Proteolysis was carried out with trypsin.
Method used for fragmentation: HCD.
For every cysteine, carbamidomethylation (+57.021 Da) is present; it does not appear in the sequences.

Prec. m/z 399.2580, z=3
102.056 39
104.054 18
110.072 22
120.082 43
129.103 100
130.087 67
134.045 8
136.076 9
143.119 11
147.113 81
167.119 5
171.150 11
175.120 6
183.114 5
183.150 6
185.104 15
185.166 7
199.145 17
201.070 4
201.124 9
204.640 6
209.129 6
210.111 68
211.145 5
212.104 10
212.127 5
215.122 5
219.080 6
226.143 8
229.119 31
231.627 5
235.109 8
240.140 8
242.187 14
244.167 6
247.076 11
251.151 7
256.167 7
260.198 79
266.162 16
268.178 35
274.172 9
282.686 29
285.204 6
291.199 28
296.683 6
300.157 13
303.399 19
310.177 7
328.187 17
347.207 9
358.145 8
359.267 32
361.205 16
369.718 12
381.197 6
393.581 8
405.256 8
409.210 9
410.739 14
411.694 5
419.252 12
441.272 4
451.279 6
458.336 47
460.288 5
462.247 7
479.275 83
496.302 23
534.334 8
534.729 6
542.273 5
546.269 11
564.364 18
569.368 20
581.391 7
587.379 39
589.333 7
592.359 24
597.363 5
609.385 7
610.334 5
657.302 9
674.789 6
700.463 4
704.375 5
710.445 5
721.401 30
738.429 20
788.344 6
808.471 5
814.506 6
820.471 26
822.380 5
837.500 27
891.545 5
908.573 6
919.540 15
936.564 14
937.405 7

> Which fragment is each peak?
imm(E): 102.056
y1-H2O: 129.103
y1-NH3: 130.087
y1: 147.113
int. VV-CO: 171.150
int. VV: 199.145
int. EV-CO: 201.124
int. PN: 212.104
int. EV: 229.119
b4-NH3²⁺: 240.140
y2-H2O: 242.187
y2: 260.198
b2-NH3: 268.178
b2: 285.204
b5-NH3²⁺: 296.683
int. EVV-H2O: 310.177
int. EVV: 328.187
y3: 359.267
b6-NH3²⁺: 361.205
b6²⁺: 369.718
p-NH3³⁺: 393.581
b7-NH3²⁺: 410.739
b7²⁺: 419.252
int. IEVV: 441.272
y4: 458.336
b4-NH3: 479.275
b4: 496.302
y9²⁺: 534.334
y5-H2O: 569.368
a5: 581.391
y5: 587.379
b5-NH3: 592.359
b5: 609.385
y6: 700.463
b6-NH3: 721.401
b6: 738.429
y7: 814.506
b7-NH3: 820.471
b7: 837.500
a8: 908.573
b8-NH3: 919.540
b8: 936.564

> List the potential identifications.
KRPNIEVVLK (very high, 99%)

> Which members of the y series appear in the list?
y1, y2, y3, y4, y5, y6, y7 and y9.

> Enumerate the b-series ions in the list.
b2, b4, b5, b6, b7 and b8.

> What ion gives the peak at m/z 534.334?
At m/z 534.334 the ion is y9²⁺, which denotes the last 9 residues (RPNIEVVLK), charge 2+.

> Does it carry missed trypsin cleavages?
The enzyme failed to cut after K1, giving a count of 1.